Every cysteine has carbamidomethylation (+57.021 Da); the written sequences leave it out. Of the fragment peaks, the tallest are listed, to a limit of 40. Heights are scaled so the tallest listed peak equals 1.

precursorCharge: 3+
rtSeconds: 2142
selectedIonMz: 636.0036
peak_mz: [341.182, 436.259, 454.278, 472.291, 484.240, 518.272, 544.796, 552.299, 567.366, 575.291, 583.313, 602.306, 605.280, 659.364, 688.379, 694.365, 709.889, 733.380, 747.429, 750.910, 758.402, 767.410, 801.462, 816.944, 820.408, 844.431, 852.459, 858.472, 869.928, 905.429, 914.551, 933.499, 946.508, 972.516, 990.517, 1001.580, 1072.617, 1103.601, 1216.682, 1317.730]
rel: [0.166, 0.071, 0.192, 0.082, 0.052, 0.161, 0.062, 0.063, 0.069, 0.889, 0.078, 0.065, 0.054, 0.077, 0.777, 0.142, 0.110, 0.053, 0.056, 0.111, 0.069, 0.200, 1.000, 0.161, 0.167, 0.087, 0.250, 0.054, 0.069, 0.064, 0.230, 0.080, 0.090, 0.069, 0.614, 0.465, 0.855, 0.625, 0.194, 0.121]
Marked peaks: y5 (605.280) | y6 (733.380) | y7 (820.408) | y8 (933.499) | y9 (990.517) | y10 (1103.601) | y10++ (552.299) | y11 (1216.682) | y12 (1317.730) | y12++ (659.364) | y13++ (709.889) | y14++ (767.410) | y15++ (816.944) | y16++ (852.459) | y9-H2O (972.516) | y14-H2O++ (758.402)
Interpretation: AMAVDTTILGLSKEEAEK (0.99)
Modified residues: none
Calculated monoisotopic mass: 1904.9765 Da
Matched intensity: 33%
Backbone bonds with an ion: 12 of 17
Observed mass: 1904.989 Da

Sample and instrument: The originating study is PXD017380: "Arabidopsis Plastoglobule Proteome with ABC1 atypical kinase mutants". The biological source of the sample is Arabidopsis thaliana. Sample details: strain: Col-0; time: 2.5 weeks growth; medium: soil, 16 hour photoperiod. Enzyme: trypsin. The data come from Q Exactive.